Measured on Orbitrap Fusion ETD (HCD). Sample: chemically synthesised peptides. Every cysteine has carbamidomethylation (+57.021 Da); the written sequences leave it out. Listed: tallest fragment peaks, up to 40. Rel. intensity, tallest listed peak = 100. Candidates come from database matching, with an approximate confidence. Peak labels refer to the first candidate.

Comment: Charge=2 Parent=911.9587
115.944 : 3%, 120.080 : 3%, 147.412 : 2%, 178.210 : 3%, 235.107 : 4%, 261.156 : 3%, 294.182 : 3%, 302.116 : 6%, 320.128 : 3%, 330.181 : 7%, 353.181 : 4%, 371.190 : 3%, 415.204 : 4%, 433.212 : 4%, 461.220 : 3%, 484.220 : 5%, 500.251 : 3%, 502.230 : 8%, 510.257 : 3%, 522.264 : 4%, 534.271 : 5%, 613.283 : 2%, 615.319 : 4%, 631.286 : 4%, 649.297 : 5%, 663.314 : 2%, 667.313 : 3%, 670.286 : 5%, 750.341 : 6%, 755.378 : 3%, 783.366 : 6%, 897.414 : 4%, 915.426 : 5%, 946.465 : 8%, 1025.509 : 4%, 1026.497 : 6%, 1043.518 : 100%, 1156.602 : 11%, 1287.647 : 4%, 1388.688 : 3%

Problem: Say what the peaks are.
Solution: 261.156 y2 +NK; 534.271 y4 +CI; 663.314 y5 +E; 750.341 y6 +S; 946.465 y8 +PV; 1043.518 y9 +P; 522.264 y9²⁺; 1156.602 y10 +L; 1287.647 y11 +M; 1388.688 y12 +T; 235.107 b2 +FS; 667.313 b6; 1025.509 y9-H2O; 1026.497 y9-NH3; 330.181 b3-H2O; 649.297 b6-H2O; 294.182 internal-PPV; 302.116 internal-STM-H2O; 320.128 internal-STM; 433.212 internal-ISTM; 510.257 internal-PPVSE; 670.286 internal-PPVSEC; 120.080 F immonium

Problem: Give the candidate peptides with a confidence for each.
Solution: FSISTMLPPVSECINK (99%)